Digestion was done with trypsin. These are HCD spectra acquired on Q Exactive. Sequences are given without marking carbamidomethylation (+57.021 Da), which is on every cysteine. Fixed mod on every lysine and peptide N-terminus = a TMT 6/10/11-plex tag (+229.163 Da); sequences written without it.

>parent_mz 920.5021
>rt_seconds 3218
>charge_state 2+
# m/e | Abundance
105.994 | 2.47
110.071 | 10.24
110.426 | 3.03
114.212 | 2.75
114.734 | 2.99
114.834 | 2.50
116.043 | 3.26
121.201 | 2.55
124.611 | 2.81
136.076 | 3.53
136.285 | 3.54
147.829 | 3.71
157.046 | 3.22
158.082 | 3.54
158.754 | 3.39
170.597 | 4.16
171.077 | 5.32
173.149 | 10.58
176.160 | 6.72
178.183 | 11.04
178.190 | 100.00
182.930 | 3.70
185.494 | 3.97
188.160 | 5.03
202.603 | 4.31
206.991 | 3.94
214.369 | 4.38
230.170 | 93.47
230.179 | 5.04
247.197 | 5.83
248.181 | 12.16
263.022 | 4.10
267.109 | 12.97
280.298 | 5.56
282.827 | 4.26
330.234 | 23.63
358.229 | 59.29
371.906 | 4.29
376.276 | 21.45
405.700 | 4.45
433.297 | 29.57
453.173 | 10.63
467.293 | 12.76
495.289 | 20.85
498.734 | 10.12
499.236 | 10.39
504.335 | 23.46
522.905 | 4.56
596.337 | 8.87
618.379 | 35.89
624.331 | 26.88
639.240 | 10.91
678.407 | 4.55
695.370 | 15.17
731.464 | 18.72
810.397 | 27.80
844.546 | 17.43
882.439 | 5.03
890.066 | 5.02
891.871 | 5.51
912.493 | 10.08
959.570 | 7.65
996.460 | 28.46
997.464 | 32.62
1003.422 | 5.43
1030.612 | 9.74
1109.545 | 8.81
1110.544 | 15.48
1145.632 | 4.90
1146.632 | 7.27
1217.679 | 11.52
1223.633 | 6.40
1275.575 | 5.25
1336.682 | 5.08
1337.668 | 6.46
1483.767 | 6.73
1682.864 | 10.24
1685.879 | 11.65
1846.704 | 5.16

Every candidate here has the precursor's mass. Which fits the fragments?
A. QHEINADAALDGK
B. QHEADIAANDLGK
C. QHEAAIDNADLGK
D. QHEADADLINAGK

Answer D: QHEADADLINAGK. Matching the b and y ions to the spectrum gives 5 for A, 9 for B, 7 for C and 18 for D.

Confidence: very high
Labelled peaks:
y1: 376.276
y2: 433.297
y3: 504.335
y4: 618.379
y5: 731.464
y6: 844.546
y7: 959.570
y8: 1030.612
y9: 1145.632
b1: 358.229
b2: 495.289
b3: 624.331
b4: 695.370
b5: 810.397
b7: 996.460
b7++: 498.734
b8: 1109.545
b10: 1336.682
a1: 330.234
a2: 467.293
a3: 596.337
int HE: 267.109
int HEAD: 453.173
immonium H: 110.071
tag ion: 230.170
b7++ iso1: 499.236
b7 iso1: 997.464